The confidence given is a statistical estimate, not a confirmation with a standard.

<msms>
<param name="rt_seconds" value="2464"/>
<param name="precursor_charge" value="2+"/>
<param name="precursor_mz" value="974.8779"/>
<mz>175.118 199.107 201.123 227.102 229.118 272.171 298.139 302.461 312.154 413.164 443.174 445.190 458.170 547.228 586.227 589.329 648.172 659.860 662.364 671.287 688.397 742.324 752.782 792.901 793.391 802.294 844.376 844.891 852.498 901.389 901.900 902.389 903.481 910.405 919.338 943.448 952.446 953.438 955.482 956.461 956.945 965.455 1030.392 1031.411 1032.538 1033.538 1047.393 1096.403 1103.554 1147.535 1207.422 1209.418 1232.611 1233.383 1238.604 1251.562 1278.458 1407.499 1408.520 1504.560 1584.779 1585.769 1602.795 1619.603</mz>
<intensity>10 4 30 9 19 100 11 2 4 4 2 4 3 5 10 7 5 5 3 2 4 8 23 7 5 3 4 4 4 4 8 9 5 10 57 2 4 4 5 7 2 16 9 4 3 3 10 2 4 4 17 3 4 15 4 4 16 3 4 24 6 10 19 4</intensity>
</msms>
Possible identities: {"DITDPEAC(cam)QPC(cam)DC(cam)DPR": "almost certain, 99%"}
PTMs: carbamidomethylation on C8, carbamidomethylation on C11 and carbamidomethylation on C13 | Monoisotopic mass: 1947.7397 Da | Share of listed intensity explained: 62% | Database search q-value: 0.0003 | Observed mass: 1947.741 Da | Order not shown by the fragments: D1-I2, T3-D4, P10-D12, C13-D14
Peak annotations:
175.118  y1
272.171  y2
547.228  y4
919.338  y7
1047.393  y8
1207.422  y9
1278.458  y10
1407.499  y11
1504.560  y12
752.782  y12(2+)
229.118  b2
445.190  b4
671.287  b6
742.324  b7
312.154  b3-18
201.123  a2
199.107  int. PE-28
227.102  int. PE
298.139  int. PEA
413.164  int. DPEA
443.174  int. TDPE
458.170  int. PEAC(cam)
586.227  int. PEAC(cam)Q
648.172  int. PC(cam)DC(cam)D

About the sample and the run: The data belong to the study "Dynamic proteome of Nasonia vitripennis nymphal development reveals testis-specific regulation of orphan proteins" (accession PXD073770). Organism(s): Nasonia vitripennis. Proteomic profiling of heads, legs and testes of Nasonia vitripennis males across four successive pupal stages (white, red-eyed white, bicolor, black nymph), with a focus on testis differentiation. Each tissue and stage was sampled as three independent pools of 64 wasps. The proteins were cleaved with trypsin. Measured on Q Exactive HF.